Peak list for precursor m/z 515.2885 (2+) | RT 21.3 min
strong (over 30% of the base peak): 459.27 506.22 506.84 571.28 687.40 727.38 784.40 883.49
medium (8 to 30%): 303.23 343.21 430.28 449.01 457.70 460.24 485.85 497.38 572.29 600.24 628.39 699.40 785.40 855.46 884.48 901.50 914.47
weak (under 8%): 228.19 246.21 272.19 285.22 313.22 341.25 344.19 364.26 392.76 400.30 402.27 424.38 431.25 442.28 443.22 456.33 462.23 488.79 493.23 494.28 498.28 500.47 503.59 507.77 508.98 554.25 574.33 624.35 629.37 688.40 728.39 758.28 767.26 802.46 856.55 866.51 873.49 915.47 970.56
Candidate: RADLDGVGVK [99%]
Molecular formula: C43H76N14O15
Calculated mass: 1028.5615 Da
Precursor error: +1.0 ppm
Protein's organism: Homo sapiens
Fragment matches: 246.21 y2, 285.22 y3-H2O, 303.23 y3, 343.21 b3, 402.27 y4, 456.33 b4, 459.27 y5, 460.24 y5 M+1, 506.22 precursor-H2O++, 554.25 b5-NH3, 571.28 b5, 572.29 b5 M+1, 574.33 y6, 628.39 b6, 629.37 b6 M+1, 687.40 y7, 688.40 y7 M+1, 699.40 a7, 727.38 b7, 728.39 b7 M+1, 784.40 b8, 802.46 y8, 855.46 y9-H2O or a9, 866.51 b9-NH3, 873.49 y9, 883.49 b9, 884.48 b9 M+1

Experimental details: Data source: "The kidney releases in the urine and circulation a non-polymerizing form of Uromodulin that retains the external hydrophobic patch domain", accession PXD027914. The origin of the sample is Homo sapiens. Conditions of this sample: method: Orbitrap Fusion Lumos, chymotrypsin digest, CID. Digestion was done with chymotrypsin. Precursors were fragmented using CID. Low-resolution MS/MS; allow 0.5 m/z on fragment masses.